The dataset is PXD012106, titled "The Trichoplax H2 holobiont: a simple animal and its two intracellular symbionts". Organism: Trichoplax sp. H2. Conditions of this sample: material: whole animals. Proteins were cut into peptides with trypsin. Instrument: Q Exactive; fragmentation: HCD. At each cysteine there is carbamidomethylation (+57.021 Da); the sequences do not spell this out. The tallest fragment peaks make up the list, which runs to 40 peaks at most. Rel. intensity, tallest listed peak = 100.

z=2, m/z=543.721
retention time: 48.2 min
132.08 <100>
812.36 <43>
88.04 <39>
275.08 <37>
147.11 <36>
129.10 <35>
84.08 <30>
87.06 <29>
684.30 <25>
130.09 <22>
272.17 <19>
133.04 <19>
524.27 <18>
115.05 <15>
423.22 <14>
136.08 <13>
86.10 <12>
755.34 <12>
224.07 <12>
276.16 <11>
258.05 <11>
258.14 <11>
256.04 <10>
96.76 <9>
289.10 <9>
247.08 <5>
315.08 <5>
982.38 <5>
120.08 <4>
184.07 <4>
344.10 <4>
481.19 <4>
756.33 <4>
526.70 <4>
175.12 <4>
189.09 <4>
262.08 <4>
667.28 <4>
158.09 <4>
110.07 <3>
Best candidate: NCGACTFEK
Est. probability: 0.99
Other candidates: nothing close
Modified residues: only the fixed ones; Monoisotopic mass: 1085.4270 Da; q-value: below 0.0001; Source protein: MAM domain-containing protein (TRIADDRAFT_59475, B3S5U1); Order not shown by the fragments: N1-C2
Labelled peaks: imm. K-NH3 at 84.08 | a1 at 87.06 | imm. F at 120.08 | y1-H2O at 129.10 | y1-NH3 at 130.09 | imm. C(cam) at 133.04 | y1 at 147.11 | a2 at 247.08 | b2-NH3 at 258.05 | y2-H2O at 258.14 | internal CT at 262.08 | b2 at 275.08 | y2 at 276.16 | internal CGA at 289.10 | b3-NH3 at 315.08 | y3 at 423.22 | y4 at 524.27 | y5-NH3 at 667.28 | y5 at 684.30 | y6 at 755.34 | y7 at 812.36